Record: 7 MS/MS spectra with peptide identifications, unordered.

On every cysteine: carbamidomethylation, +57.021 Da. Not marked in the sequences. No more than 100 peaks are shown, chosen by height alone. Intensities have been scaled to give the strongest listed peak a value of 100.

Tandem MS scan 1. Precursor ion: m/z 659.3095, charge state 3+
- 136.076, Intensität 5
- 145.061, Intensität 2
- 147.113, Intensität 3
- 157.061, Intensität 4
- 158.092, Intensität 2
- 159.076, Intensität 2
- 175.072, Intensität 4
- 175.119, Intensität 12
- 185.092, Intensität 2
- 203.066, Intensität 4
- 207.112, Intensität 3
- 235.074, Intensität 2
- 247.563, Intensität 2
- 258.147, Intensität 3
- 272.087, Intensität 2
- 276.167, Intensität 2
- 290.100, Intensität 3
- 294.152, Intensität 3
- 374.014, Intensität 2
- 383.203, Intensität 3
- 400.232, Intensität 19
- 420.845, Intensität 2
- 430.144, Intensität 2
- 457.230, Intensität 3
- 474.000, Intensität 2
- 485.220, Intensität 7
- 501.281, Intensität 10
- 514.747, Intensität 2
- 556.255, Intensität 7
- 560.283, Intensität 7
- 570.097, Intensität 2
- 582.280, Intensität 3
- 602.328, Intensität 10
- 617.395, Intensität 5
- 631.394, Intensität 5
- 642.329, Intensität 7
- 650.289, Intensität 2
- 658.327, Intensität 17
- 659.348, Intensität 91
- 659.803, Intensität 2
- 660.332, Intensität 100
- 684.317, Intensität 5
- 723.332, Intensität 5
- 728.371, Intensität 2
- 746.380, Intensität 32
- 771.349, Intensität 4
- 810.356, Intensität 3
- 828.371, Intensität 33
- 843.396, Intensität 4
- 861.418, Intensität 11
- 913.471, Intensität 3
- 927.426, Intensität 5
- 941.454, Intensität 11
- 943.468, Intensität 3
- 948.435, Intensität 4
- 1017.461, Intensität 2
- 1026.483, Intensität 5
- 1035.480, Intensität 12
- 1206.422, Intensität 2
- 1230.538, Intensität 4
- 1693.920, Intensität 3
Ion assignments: y(1) +R (175.119), y(4) +PGA (400.232), y(5) +T (501.281), y(6) +T (602.328), y(8) +SG (746.380), y(9) +D (861.418), y(10) +S (948.435), y(11) +S (1035.480), b(2) +AM[+31.9898] (235.074), b(4) +LH (485.220), b(5) +A (556.255), b(6) +Q (684.317), b(7) +S (771.349), b(8) +G (828.371), b(9) +I (941.454), b(10)^2 +S (514.747), b(12) +SD (1230.538), y(1)-NH3 (158.092), y(4)-NH3 (383.203), y(7)-NH3 (642.329), y(8)-H2O (728.371), y(9)-H2O (843.396), y(11)-H2O (1017.461), b(8)-H2O (810.356), b(13)-H2O^2 (650.289), internal-SG (145.061), internal-SS-H2O (157.061), internal-GT (159.076), internal-SS (175.072), internal-SD (203.066), internal-SGI (258.147), internal-SSD-H2O (272.087), internal-SSD (290.100)
Putative IDs:
1) AM[+31.9898]LHAQSGISSDSGTTPGAR (85%)
2) anything else (15%)
Calculated mass: 1974.9065 Da; Mass error: +0.1 ppm; Neutral mass: 1974.907 Da; Order not fixed by the main ion series: A1-M2, L3-H4, S13-G14, P17-A19

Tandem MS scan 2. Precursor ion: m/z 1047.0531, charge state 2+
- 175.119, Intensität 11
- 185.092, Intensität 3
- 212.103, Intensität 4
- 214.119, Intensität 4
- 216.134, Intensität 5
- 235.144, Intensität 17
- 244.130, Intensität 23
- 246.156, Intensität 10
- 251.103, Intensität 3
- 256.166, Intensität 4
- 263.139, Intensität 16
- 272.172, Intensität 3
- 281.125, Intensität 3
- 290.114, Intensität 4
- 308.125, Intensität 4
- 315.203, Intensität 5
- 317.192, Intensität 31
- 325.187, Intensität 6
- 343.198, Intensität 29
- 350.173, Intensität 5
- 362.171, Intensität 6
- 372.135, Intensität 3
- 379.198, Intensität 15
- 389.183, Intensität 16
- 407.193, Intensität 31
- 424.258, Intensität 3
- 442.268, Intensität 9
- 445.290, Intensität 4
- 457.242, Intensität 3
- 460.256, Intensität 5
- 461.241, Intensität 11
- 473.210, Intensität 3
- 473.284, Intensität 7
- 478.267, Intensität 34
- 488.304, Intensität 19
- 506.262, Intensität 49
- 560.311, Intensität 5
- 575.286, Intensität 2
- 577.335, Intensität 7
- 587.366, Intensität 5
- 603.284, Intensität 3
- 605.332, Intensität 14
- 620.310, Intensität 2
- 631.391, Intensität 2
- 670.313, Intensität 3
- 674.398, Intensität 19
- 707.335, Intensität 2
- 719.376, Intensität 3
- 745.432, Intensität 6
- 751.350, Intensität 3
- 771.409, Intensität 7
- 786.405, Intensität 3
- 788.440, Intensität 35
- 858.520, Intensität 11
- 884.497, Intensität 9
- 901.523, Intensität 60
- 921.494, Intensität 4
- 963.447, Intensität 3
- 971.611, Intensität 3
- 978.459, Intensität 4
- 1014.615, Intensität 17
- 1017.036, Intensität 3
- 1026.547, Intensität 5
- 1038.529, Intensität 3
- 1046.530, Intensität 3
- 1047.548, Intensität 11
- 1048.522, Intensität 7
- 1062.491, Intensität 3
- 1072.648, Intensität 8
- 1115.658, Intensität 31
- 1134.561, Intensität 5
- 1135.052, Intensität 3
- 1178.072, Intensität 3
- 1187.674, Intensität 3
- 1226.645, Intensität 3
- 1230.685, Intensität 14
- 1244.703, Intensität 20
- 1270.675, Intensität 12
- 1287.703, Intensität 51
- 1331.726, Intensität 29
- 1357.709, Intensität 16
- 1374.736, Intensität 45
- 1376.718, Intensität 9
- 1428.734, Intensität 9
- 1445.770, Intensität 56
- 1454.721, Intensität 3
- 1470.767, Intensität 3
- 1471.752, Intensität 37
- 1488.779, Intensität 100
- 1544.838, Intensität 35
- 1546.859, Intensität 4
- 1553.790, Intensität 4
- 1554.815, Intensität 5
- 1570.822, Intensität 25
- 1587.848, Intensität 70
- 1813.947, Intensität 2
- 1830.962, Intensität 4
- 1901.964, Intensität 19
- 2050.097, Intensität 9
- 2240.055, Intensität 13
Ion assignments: y(1) +R (175.119), y(2) +A (246.156), y(3) +A (317.192), y(5) +VK[+43.0058] (587.366), y(6) +S (674.398), y(7) +N (788.440), y(8) +L (901.523), y(9) +I (1014.615), y(10) +T (1115.658), y(11) +D (1230.685), y(12) +G (1287.703), y(13) +S (1374.736), y(14) +N (1488.779), y(15) +V (1587.848), y(18) +SGV (1830.962), b(2) +VY (263.139), b(3) +S (350.173), b(4) +G (407.193), b(5) +V (506.262), b(6) +V (605.332), b(7) +N (719.376), b(10) +SGD (978.459), y(7)-NH3 (771.409), y(8)-NH3 (884.497), y(12)-NH3 (1270.675), y(13)-NH3 (1357.709), y(14)-H2O (1470.767), y(14)-NH3 (1471.752), y(15)-NH3 (1570.822), y(18)-NH3 (1813.947), b(4)-H2O (389.183), b(19)-NH3 (1901.964), a(2) (235.144), a(4) (379.198), a(5) (478.267), a(6) (577.335), internal-VN (214.119), internal-SGV (244.130), internal-YS (251.103), internal-GVV (256.166), internal-YSG-H2O (290.114), internal-YSG (308.125), internal-SGVV (343.198), internal-TILN (442.268)
Putative IDs:
1) VYSGVVNSGDTILNSVK[+43.0058]AAR (90%)
Calculated mass: 2092.0913 Da; Mass error: +0.2 ppm; Neutral mass: 2092.092 Da; Order not fixed by the main ion series: V1-Y2, V16-K17

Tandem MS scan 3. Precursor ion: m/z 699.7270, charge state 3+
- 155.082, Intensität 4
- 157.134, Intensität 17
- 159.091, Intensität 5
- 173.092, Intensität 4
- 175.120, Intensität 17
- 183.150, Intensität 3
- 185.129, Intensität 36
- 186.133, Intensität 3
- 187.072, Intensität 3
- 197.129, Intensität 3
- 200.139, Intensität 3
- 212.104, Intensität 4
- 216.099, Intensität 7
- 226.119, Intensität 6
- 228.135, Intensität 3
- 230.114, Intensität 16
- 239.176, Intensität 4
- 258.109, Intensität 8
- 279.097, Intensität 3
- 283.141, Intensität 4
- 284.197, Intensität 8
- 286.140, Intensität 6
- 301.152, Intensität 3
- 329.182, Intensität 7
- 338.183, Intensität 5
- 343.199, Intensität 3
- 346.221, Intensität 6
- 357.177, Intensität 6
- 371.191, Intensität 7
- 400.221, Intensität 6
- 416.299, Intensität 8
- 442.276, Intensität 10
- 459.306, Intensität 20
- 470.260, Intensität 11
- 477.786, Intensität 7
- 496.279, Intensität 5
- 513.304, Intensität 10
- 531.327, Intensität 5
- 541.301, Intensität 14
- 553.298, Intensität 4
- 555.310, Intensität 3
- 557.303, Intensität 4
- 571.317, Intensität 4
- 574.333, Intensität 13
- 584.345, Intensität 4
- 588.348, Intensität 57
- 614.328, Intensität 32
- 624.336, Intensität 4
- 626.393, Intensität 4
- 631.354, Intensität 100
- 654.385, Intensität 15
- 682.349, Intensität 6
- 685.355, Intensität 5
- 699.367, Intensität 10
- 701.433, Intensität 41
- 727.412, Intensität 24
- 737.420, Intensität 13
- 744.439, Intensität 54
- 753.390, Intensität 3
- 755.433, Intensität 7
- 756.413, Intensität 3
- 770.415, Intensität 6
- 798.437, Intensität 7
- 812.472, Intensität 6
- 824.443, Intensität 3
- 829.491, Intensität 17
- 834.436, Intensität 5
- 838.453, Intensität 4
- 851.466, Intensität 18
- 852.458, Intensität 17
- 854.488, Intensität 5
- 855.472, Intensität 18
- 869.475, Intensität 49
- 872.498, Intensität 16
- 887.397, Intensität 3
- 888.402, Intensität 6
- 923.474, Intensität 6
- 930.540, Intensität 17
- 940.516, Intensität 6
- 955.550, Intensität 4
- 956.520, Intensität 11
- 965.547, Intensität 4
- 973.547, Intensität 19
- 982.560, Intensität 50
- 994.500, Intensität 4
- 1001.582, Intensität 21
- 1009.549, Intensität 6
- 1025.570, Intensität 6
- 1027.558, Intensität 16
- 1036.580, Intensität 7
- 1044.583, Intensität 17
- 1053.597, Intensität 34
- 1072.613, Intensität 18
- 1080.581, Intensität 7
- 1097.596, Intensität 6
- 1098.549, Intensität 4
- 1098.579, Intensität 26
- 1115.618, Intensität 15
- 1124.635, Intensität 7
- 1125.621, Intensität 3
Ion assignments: y(1) +R (175.120), y(2) +K[+43.0058] (346.221), y(3) +I (459.306), y(4) +D (574.333), y(5) +G (631.354), y(6) +I (744.439), y(7) +Q (872.498), y(8) +T (973.547), y(9) +A (1044.583), y(10) +A (1115.618), b(2) +LA (185.129), b(3) +V (284.197), b(5) +GE (470.260), b(6) +A (541.301), b(7) +L (654.385), b(8) +T (755.433), b(9) +N (869.475), b(10) +I (982.560), b(11) +A (1053.597), b(12) +A (1124.635), y(3)-NH3 (442.276), y(4)-NH3 (557.303), y(5)-NH3 (614.328), y(6)-NH3 (727.412), y(7)-H2O (854.488), y(7)-NH3 (855.472), y(8)-NH3 (956.520), y(9)-NH3 (1027.558), b(8)-H2O (737.420), b(9)-H2O (851.466), b(11)-NH3 (1036.580), a(2) (157.134), a(6) (513.304), a(7) (626.393), internal-AT-H2O (155.082), internal-AT (173.092), internal-GE (187.072), internal-NI-CO (200.139), internal-TQ-H2O (212.104), internal-TN (216.099), internal-NI (228.135), internal-TQ (230.114), internal-GEA (258.109), internal-ATQ-H2O (283.141), internal-VGE (286.140), internal-ATQ (301.152), internal-LTN (329.182), internal-TQI (343.199), internal-AVGE (357.177), internal-GEAL (371.191), internal-DIK[+43.0058] (400.221), b(2) M+1 (186.133)
Putative IDs:
1) LAVGEALTNIAATQIGDIK[+43.0058]R (90%)
Calculated mass: 2096.1590 Da; Mass error: +0.1 ppm; Neutral mass: 2096.159 Da; Order not fixed by the main ion series: L1-A2, G4-E5

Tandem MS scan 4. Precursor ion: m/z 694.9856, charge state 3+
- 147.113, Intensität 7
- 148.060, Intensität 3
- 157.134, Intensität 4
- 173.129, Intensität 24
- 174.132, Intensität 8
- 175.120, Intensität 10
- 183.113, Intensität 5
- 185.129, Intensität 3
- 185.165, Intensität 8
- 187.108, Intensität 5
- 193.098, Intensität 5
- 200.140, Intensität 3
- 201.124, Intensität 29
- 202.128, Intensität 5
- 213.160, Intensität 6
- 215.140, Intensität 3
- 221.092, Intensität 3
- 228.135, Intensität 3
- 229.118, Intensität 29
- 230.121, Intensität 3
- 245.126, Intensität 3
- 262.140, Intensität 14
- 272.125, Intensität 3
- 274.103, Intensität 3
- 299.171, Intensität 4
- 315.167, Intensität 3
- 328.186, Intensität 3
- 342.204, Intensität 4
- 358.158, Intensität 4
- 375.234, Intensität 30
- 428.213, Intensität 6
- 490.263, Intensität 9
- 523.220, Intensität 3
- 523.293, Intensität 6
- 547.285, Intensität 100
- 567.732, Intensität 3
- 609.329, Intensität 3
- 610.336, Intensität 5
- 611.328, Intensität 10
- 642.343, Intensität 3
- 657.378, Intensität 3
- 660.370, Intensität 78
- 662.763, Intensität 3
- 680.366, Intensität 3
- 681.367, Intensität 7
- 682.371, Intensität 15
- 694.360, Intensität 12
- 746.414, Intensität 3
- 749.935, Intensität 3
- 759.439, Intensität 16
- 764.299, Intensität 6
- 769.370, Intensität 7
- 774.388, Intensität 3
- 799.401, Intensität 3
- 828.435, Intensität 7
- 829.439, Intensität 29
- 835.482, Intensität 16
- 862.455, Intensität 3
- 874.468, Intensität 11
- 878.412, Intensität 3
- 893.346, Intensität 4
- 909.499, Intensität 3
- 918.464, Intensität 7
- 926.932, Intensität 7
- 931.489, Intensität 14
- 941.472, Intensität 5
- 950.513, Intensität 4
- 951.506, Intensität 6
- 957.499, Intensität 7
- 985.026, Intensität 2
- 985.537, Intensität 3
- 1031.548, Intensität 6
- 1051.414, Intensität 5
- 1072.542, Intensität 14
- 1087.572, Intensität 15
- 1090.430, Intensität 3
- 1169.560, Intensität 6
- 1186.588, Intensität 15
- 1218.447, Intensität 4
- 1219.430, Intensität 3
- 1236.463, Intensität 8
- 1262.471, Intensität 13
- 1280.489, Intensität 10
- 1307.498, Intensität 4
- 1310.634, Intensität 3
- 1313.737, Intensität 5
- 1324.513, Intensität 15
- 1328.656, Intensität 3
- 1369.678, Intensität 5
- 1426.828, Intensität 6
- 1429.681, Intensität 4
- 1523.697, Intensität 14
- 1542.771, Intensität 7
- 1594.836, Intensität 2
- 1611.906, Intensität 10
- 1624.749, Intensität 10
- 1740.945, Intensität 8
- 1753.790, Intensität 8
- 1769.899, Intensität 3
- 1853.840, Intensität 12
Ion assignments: y(1) +R (175.120), y(3) +LS (375.234), y(4) +D (490.263), y(5) +G (547.285), y(6) +I (660.370), y(7) +V (759.439), y(8) +D (874.468), y(9) +G (931.489), b(2) +VE (229.118), b(3) +V (328.186), b(9) (1051.414), b(12) +TGD (1324.513), y(2)-NH3 (245.126), b(12)-NH3 (1307.498), a(2) (201.124), internal-VI-CO (185.165), internal-VI (213.160), internal-GDV (272.125), internal-TGD (274.103), a(2) M+1 (202.128), b(2) M+1 (230.121)
Putative IDs:
1) VEVETPEENTGDVIGDLSR + an aluminium ion in place of three protons (+23.958 Da) (site open) (90%)
Neutral mass: 2081.935 Da

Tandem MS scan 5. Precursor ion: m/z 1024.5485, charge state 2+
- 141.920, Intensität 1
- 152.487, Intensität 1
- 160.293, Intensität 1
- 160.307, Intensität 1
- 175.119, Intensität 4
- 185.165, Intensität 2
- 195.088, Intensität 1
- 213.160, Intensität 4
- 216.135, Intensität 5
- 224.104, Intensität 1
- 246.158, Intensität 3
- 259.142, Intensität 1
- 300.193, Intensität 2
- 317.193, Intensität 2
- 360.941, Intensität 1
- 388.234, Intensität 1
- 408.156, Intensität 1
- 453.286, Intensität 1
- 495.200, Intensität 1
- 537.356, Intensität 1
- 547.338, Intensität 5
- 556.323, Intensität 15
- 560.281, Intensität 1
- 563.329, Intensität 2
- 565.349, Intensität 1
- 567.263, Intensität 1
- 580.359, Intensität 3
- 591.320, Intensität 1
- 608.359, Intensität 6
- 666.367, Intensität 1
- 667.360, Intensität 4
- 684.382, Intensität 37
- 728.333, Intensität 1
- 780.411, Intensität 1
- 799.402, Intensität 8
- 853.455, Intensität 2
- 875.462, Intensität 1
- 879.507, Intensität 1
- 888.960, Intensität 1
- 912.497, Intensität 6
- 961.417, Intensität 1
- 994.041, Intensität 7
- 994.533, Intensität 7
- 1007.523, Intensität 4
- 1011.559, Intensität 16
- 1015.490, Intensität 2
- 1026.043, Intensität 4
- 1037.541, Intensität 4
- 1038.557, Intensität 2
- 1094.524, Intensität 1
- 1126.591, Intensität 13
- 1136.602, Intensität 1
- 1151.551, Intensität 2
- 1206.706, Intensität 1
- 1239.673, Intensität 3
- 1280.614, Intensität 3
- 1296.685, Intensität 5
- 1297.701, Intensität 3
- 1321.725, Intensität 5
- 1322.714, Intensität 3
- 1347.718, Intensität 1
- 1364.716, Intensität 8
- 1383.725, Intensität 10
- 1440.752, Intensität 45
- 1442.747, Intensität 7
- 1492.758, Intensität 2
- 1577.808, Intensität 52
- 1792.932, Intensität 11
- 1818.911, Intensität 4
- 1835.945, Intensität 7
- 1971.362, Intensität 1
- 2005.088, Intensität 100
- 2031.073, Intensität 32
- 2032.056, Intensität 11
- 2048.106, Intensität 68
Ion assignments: y(1) +R (175.119), y(2) +A (246.158), y(3) +A (317.193), y(4) +A (388.234), y(6) +PA (556.323), y(7) +Q (684.382), y(8) +D (799.402), y(9) +I (912.497), y(10) +V (1011.559), y(11) +D (1126.591), y(12) +I (1239.673), y(13) +G (1296.685), y(14) +S (1383.725), y(15) +G (1440.752), y(16) +H (1577.808), y(18) +SK[+43.0058] (1835.945), b(2) +VI (213.160), b(3) +S (300.193), b(5) +K[+43.0058]H (608.359), b(10) (1037.541), b(11) +V (1136.602), b(13) +ID (1364.716), b(14) +Q (1492.758), y(7)-NH3 (667.360), y(16)-H2O^2 (780.411), y(18)-NH3 (1818.911), b(4)-H2O (453.286), b(5)-NH3 (591.320), a(2) (185.165), a(5) (580.359), prec (2048.106), internal-HG (195.088), internal-SK[+43.0058] (259.142)
Putative IDs:
1) VISK[+43.0058]HGSGIDVIDQPAAAAR (85%)
2) anything else (15%)
Calculated mass: 2047.0811 Da; Mass error: +0.7 ppm; Neutral mass: 2047.082 Da; Order not fixed by the main ion series: V1-I2, P15-A16

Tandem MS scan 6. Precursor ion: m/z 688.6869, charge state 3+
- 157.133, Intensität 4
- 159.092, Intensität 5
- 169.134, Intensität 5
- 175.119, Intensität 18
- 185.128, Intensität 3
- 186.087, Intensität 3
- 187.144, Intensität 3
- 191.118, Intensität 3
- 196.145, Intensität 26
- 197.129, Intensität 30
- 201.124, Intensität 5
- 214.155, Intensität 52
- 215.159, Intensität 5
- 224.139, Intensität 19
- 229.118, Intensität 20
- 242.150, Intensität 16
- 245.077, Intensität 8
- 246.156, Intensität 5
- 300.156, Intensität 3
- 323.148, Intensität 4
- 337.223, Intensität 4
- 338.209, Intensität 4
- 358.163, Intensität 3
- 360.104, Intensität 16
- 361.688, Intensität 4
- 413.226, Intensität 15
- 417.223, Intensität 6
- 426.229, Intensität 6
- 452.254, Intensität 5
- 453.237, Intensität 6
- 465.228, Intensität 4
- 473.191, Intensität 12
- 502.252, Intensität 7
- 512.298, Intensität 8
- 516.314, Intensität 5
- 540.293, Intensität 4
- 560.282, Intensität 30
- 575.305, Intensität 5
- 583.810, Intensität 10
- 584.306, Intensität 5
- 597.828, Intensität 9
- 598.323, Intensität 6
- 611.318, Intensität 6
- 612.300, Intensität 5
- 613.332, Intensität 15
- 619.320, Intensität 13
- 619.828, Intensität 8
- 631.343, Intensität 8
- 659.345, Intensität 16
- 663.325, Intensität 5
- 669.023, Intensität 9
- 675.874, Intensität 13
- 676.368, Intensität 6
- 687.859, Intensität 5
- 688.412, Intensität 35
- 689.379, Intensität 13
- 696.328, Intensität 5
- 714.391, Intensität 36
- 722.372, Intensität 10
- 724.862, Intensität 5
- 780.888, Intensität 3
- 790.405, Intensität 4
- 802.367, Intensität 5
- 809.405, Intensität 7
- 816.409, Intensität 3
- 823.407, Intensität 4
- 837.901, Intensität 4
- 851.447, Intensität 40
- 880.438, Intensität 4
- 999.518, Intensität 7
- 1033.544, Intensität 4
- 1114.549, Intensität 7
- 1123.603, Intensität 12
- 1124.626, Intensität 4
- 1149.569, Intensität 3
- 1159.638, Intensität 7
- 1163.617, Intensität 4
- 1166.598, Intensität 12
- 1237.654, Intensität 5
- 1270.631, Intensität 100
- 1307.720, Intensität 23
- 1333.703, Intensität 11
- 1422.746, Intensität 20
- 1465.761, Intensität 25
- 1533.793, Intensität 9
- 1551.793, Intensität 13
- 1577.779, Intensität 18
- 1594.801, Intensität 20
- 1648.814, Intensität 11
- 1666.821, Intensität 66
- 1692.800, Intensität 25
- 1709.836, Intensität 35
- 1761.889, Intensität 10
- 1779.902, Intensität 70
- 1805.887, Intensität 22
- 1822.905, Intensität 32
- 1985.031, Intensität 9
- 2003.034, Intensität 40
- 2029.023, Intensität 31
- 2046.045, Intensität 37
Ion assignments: y(1) +R (175.119), y(3) +HT (413.226), y(4) +V (512.298), y(5) +T (613.332), y(6) +T (714.391), y(7) +H (851.447), y(7)^2 (426.229), y(9)^2 +GK[+43.0058] (540.293), y(10) +S (1166.598), y(10)^2 (583.810), y(11) +A (1237.654), y(11)^2 (619.320), y(12)^2 +L (675.874), y(13) +D (1465.761), y(14) +E (1594.801), y(15) +D (1709.836), y(16) +I (1822.905), b(2) +QI (242.150), y(7)-H2O^2 (417.223), y(10)-NH3 (1149.569), y(12)-NH3 (1333.703), y(13)-NH3^2 (724.862), y(14)-NH3 (1577.779), y(15)-NH3 (1692.800), y(16)-NH3 (1805.887), b(2)-H2O (224.139), b(3)-H2O (337.223), b(3)-NH3 (338.209), b(4)-H2O (452.254), b(4)-NH3 (453.237), b(6)-H2O (696.328), b(7)-H2O (809.405), b(8)-H2O (880.438), a(2) (214.155), internal-DLA (300.156), internal-IDE (358.163), internal-DED (360.104), internal-IDED (473.191), a(2) M+1 (215.159), y(11)^2 M+1 (619.828)
Putative IDs:
1) QIIDEDLASGK[+43.0058]HTTVHTR (90%)
Calculated mass: 2063.0396 Da; Mass error: -0.3 ppm; Neutral mass: 2063.039 Da; Order not fixed by the main ion series: Q1-I2, G10-K11, H16-T17

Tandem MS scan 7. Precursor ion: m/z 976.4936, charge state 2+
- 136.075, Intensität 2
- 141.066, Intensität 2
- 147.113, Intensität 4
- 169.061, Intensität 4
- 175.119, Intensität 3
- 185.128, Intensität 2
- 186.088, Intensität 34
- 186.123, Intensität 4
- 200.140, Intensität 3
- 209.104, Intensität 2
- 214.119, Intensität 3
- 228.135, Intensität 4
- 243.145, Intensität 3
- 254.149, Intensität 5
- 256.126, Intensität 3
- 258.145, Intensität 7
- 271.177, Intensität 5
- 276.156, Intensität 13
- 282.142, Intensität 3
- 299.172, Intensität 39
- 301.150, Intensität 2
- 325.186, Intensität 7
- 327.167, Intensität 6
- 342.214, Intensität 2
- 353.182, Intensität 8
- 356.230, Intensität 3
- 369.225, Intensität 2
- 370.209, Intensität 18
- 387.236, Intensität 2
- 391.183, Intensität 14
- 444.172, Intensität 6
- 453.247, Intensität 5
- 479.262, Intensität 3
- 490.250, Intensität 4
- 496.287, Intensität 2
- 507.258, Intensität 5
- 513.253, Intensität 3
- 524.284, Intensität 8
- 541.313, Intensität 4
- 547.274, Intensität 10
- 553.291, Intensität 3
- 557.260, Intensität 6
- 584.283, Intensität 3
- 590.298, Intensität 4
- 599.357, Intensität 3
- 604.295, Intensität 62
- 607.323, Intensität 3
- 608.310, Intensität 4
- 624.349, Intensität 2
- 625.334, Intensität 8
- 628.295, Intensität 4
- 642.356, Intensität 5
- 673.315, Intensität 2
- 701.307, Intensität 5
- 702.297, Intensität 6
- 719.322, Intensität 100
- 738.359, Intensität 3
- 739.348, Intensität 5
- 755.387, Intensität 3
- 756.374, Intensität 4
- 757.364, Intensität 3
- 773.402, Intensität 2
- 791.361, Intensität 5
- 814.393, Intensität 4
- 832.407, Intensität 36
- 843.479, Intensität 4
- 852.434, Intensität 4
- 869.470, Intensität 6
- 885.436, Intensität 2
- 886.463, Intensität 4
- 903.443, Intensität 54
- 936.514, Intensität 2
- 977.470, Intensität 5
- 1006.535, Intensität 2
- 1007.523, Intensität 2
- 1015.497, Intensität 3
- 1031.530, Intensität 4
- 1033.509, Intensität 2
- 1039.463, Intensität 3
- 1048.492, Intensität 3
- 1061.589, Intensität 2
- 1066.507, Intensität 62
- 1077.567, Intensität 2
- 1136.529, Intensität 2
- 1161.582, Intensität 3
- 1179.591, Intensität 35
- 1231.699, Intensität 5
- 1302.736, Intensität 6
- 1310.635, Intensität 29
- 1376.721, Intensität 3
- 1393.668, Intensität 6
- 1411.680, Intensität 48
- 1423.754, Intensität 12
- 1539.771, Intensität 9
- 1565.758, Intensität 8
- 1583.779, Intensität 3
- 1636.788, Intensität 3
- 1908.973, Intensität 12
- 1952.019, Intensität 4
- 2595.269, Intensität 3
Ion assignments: y(1) +K (147.113), y(2) +E (276.156), y(3) +D (391.183), y(4) +V (490.250), y(5) +G (547.274), y(6) +G (604.295), b(2) +AN (186.088), b(3) +L (299.172), b(4) +A (370.209), b(17)^2 (903.443), y(2)-H2O (258.145), y(7)-NH3 (701.307), y(8)-NH3 (814.393), y(9)-NH3 (885.436), y(10)-NH3 (1048.492), y(11)-NH3 (1161.582), y(14)-NH3 (1565.758), y(15)-NH3 (1636.788), b(2)-NH3 (169.061), b(4)-NH3 (353.182), b(7)-H2O (756.374), b(7)-NH3 (757.364), b(9)-NH3 (1033.509), a(3) (271.177), a(4) (342.214), internal-GGV (214.119), immonium Y (136.075)
Putative IDs:
1) ANLAK[+27.9949]TM[+15.9949]LYAINGGVDEK (90%)
Calculated mass: 1950.9721 Da; Mass error: +0.3 ppm; Neutral mass: 1950.973 Da; Order not fixed by the main ion series: A1-N2, K5-N12

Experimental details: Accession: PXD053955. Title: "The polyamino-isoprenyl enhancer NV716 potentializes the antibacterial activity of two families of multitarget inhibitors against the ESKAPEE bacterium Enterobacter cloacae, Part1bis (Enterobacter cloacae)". Species sampled: Enterobacter cloacae. Proteins were proteolysed with trypsin. Spectra from Q Exactive Plus. The peak lists were processed by MaxQuant, which moves fragments of known charge to their 1+ m/z.